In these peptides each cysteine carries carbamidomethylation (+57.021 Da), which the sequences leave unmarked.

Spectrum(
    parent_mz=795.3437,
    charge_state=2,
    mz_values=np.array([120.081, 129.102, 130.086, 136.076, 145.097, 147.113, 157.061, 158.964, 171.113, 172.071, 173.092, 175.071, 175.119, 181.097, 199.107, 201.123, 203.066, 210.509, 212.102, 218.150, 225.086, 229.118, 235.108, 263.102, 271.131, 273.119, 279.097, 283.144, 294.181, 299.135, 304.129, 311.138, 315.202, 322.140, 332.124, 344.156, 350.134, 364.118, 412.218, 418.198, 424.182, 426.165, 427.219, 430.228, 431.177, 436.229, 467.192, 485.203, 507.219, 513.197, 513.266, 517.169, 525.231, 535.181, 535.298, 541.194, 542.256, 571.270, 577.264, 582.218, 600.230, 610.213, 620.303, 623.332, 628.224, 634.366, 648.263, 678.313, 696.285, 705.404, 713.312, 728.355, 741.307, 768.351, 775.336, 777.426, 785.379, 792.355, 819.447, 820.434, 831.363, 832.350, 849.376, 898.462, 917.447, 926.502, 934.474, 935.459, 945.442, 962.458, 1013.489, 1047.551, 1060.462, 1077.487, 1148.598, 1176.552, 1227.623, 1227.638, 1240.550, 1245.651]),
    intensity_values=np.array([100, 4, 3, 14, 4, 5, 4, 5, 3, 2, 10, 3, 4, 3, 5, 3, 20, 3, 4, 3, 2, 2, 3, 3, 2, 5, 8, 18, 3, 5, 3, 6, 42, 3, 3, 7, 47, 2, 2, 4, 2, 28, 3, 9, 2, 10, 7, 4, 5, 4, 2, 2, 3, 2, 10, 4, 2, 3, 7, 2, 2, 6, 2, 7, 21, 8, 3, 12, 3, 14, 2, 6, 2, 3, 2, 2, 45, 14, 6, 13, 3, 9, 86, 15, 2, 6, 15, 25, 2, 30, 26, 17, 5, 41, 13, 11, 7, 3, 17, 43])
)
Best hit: SDFYDIGNTM[+15.9949]DPAK
Assignment confidence: 0.99
Mods: oxidation on M10; Chemical formula: C68H100N16O26S; Mass error: +0.8 ppm; Protein: Radical SAM domain protein (NVIE_028400, A0A060HKS1); Precursor neutral mass: 1588.673 Da; Order not shown by the fragments: S1-D2
Identified fragments:
mz,ion
120.08,imm. F
129.10,y1-H2O
130.09,y1-NH3
136.08,imm. Y
147.11,y1
171.11,IG internal
172.07,GN internal
175.07,a2
201.12,y2-NH3
203.07,b2
218.15,y2
229.12,DI internal
235.11,DF-CO internal
263.10,DF internal
273.12,GNT internal
279.10,YD internal
283.14,FY-CO internal
311.14,FY internal
315.20,y3
322.14,a3
332.12,b3-H2O
350.13,b3
364.12,TM[+15.9949]D internal
412.22,y4-H2O
426.17,DFY internal
430.23,y4
485.20,a4
513.20,b4
513.27,y5-CH4SO
541.19,DFYD internal
577.26,y5
600.23,a5
610.21,b5-H2O
628.22,b5
678.31,y6
713.31,a6
728.36,y7-CH4SO
741.31,b6
785.38,y8-CH4SO
792.36,y7
831.36,y8-H2O
832.35,y8-NH3
849.38,y8
898.46,y9-CH4SO
945.44,y9-NH3
962.46,y9
1013.49,y10-CH4SO
1060.46,y10-NH3
1077.49,y10
1176.55,y11-CH4SO
1240.55,y11

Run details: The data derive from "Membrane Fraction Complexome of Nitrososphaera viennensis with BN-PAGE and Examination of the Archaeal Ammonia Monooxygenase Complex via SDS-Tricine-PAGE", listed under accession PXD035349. Sampled organism(s): Nitrososphaera viennensis EN76. The study characterises the membrane protein complexes of the ammonia-oxidizing archaeon Nitrososphaera viennensis to determine the subunit composition of the ammonia monooxygenase (AMO) complex. Membrane proteins from bioreactor-grown cells were separated by blue native PAGE, and gel bands were analysed by proteomics. The main AMO band was further resolved by SDS-Tricine-PAGE, and an AmoC band was digested with trypsin, chymotrypsin or GluC to distinguish AmoC homologs. Recorded for this sample: strain: EN76; material: membrane fraction; medium: freshwater medium with ammonium chloride and pyruvate; setting: continuous bioreactor culture; extract: n-dodecyl-beta-D-maltoside solubilised membrane proteins, gel bands. Proteolysis: trypsin. Instrument | Q Exactive HF. The software merged each recognised isotope cluster into one peak at charge 1.